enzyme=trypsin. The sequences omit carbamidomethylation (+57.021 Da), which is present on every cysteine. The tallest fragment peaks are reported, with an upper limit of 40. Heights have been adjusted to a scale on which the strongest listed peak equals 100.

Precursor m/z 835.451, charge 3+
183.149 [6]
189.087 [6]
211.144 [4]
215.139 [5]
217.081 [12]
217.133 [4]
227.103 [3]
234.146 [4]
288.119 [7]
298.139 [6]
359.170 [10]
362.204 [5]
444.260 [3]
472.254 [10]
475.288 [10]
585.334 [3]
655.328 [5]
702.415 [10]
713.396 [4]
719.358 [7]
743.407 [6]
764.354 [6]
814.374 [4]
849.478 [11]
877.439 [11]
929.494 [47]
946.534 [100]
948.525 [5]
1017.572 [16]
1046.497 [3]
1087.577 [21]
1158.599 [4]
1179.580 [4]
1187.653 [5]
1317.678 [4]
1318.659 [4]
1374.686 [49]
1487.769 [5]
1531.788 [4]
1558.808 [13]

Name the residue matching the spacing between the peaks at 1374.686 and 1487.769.
Spacing 113.083 -> leucine or isoleucine (L/I), residue mass 113.084.

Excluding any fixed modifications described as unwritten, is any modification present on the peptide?
The answer is no.

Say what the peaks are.
946.534 y8; 1374.686 b12; 1087.577 b9; 1017.572 y9; 1558.808 b14; 217.081 b2; 877.439 b7; 849.478 y7; 472.254 internal-PFNI; 702.415 y6; 475.288 y4; 359.170 internal-PFN; 288.119 internal-TEG; 764.354 b6; 189.087 a2; 183.149 internal-LP-CO; 215.139 internal-IT; 1487.769 b13; 362.204 y3; 211.144 internal-LP; 1317.678 b11; 234.146 y2; 713.396 internal-PFNILQ; 585.334 y11-H2O^2

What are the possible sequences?
SELDYRLPITEGLAPFNILQSK - 99%

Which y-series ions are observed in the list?
y2, y3, y4, y6, y7, y8 and y9.

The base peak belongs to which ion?
At m/z 946.534 the ion is y8, which denotes the last 8 residues (PFNILQSK), charge 1+.

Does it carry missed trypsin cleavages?
1, located after R6.

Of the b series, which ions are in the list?
b2, b6, b7, b9, b11, b12, b13 and b14.